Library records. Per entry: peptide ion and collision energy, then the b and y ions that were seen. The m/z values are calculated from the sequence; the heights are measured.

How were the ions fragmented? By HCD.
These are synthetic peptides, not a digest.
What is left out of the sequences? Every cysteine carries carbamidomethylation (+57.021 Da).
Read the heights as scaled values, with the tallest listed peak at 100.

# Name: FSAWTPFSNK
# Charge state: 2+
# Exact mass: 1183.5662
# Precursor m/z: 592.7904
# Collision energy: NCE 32
* Masse 592.309, Int. 100 = y5
* Masse 693.357, Int. 38 = y6
* Masse 950.473, Int. 26 = y8
* Masse 879.436, Int. 22 = y7
* Masse 1037.505, Int. 18 = y9
* Masse 235.108, Int. 17 = b2
* Masse 348.188, Int. 13 = y3
* Masse 147.113, Int. 10 = y1
* Masse 261.156, Int. 6 = y2
* Masse 495.256, Int. 5 = y4
* Masse 306.145, Int. 3 = b3
* Masse 492.224, Int. 3 = b4
* Masse 296.658, Int. 1 = y5^2
* Masse 924.425, Int. 1 = b8

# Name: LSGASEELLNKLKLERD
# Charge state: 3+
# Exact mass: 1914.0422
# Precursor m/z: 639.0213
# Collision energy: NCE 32
* Masse 901.486, Int. 100 = y16^2
* Masse 857.970, Int. 85 = y15^2
* Masse 793.941, Int. 43 = y13^2
* Masse 201.123, Int. 27 = b2
* Masse 685.904, Int. 16 = y11^2
* Masse 750.425, Int. 14 = y12^2
* Masse 829.460, Int. 14 = y14^2
* Masse 1015.589, Int. 14 = y8
* Masse 773.452, Int. 13 = y6
* Masse 660.367, Int. 12 = y5
* Masse 621.382, Int. 10 = y10^2
* Masse 532.273, Int. 9 = y4
* Masse 787.383, Int. 9 = b8
* Masse 1128.674, Int. 9 = y9
* Masse 564.840, Int. 7 = y9^2
* Masse 134.045, Int. 5 = y1
* Masse 258.145, Int. 5 = b3
* Masse 290.146, Int. 5 = y2
* Masse 508.298, Int. 5 = y8^2
* Masse 419.188, Int. 4 = y3
* Masse 1241.758, Int. 4 = y10
* Masse 329.182, Int. 3 = b4
* Masse 1370.800, Int. 3 = y11

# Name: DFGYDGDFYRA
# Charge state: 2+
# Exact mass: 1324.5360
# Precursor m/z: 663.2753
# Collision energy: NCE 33
* Masse 263.103, Int. 100 = b2
* Masse 320.124, Int. 92 = b3
* Masse 843.363, Int. 83 = y7
* Masse 728.336, Int. 79 = y6
* Masse 1063.448, Int. 75 = y9
* Masse 556.288, Int. 54 = y4
* Masse 1006.427, Int. 21 = y8
* Masse 409.219, Int. 17 = y3
* Masse 246.156, Int. 12 = y2
* Masse 671.315, Int. 8 = y5
* Masse 483.187, Int. 4 = b4